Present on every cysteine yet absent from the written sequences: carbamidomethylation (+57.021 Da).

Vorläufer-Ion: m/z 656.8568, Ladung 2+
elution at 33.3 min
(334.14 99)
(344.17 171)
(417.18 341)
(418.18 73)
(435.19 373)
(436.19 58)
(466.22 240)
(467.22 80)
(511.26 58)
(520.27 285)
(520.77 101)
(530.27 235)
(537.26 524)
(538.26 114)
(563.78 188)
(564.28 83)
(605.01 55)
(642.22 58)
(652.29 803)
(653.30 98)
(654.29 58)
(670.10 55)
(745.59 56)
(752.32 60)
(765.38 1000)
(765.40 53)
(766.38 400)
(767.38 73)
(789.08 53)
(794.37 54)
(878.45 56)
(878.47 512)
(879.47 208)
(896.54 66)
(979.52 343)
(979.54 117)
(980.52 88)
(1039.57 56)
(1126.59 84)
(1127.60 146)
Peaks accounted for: y4 at 466.22, y5 +A at 537.26, y6 +D at 652.29, y7 +I at 765.38, y8 +I at 878.47, y9 +T at 979.52, y10 +F at 1126.59, y10 2+ at 563.78, b3 +SVF at 334.14, b4 +T at 435.19, b4-H2O at 417.18, b5-H2O at 530.27, a5 or y5-NH3 at 520.27, b4 13C at 436.19, y4 13C at 467.22, y5 13C at 538.26, y6 13C at 653.30, y8 13C at 879.47
Match: SVFTIIDAPGHR
ID confidence: 99%
Elemental formula: C59H93N17O17; Bond coverage: 7 of 11; Order taken from the database: S1-V2, P9-R12

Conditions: The sample material stems from Euglena gracilis. Guanidine lysis, reduction/alkylation, methanol/chloroform precipitation, Trypsin/Lys-C digestion; K-epsilon-GG peptide immunoaffinity enrichment; nanoElute 2 LC with timsTOF HT, 60 min DDA, FragPipe search. The sample: strain: NIES-48; material: cells; treatment: anaerobic (sealed, dark, no shaking, 2 days); medium: nitrogen-free modified Cramer-Myers medium pH 3.5; extract: K-epsilon-GG ubiquitin remnant peptide enrichment; method: timsTOF HT, 60 min gradient, DDA. Digestion was done with trypsin. Expect fragment mass errors of up to 0.5 m/z.